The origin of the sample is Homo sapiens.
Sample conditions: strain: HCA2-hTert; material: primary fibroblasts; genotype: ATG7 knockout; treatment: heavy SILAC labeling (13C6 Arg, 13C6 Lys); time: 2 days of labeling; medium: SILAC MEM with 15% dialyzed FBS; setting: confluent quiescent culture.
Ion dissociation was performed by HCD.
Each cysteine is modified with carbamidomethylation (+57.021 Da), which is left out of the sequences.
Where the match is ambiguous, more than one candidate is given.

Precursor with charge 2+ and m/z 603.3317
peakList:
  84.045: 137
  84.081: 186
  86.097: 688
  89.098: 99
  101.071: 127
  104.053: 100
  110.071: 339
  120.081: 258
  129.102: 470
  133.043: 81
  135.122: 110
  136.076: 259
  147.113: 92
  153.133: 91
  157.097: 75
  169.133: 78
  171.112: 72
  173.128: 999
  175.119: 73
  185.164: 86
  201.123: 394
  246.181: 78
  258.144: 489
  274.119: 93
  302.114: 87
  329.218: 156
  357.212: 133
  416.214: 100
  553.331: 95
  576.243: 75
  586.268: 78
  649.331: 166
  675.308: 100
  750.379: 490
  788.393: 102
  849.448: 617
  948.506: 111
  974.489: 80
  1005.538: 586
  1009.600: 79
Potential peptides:
1. SLGVVTCGSVVK - 99%
Modifications: only the fixed ones | Formula: C51H92N14O17S | Intensity explained: 68% | Source protein: Stromal cell-derived factor 2 (SDF2, Q99470) | Location: 20-31 | Taxon: Homo sapiens | Observed mass: 1204.649 Da | Residues the ladder does not order: S1-L2, C7-V10
Ions assigned: 84.08 imm K-NH3; 86.10 imm L/I; 129.10 y(1)-H2O+; 133.04 imm C(cam); 147.11 y(1)+; 157.10 int GV; 171.11 int LG; 173.13 a(2)+; 201.12 b(2)+; 246.18 y(2)+; 258.14 b(3)+; 329.22 a(4)+; 357.21 b(4)+; 649.33 y(6)+; 750.38 y(7)+; 849.45 y(8)+; 1005.54 y(10)+